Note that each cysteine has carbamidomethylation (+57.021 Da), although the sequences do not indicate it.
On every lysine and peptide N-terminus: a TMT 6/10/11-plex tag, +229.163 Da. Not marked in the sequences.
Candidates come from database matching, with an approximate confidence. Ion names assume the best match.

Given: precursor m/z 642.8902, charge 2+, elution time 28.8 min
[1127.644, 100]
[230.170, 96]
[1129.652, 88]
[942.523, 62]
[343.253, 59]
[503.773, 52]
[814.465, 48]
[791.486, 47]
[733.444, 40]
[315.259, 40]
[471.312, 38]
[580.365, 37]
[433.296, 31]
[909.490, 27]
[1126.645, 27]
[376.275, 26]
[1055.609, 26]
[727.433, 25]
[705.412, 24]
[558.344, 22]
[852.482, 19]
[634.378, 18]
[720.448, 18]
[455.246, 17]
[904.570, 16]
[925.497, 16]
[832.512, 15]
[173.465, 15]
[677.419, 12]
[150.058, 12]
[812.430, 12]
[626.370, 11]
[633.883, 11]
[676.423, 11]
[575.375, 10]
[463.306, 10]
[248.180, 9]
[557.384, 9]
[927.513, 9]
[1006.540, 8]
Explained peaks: 376.275 -> y(1), 433.296 -> y(2), 580.365 -> y(3), 727.433 -> y(4), 814.465 -> y(5), 942.523 -> y(6), 343.253 -> b(1), 471.312 -> b(2), 558.344 -> b(3), 705.412 -> b(4), 852.482 -> b(5), 925.497 -> y(6)-NH3, 315.259 -> a(1), 677.419 -> a(4), 633.883 -> precursor-H2O++, 634.378 -> precursor-NH3++, 230.170 -> cleaved tag
Call: IQSFFGK (confident)
Mods: only the fixed ones
Chemical formula: C56[13C]8H99N11[15N]2O14
Monoisotopic mass: 1283.7644 Da
Bonds covered: 6 of 6
Protein: Uncharacterized protein (CTHT_0029880, G0S8H3)
Neutral mass: 1283.766 Da
Order taken from the database: none

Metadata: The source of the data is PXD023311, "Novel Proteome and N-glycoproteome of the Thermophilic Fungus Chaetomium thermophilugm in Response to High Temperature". In terms of species, the sample is from Thermochaetoides thermophila. Recorded for this sample: strain: CGMCC 3.17990; material: mycelium; medium: CCM medium; time: 3 days growth; temperature: 30, 50 and 55 °C mixed in one TMT set; fraction: 18. Proteolytic enzyme: trypsin. For these measurements the instrument was Q Exactive Plus and fragmentation was done by HCD.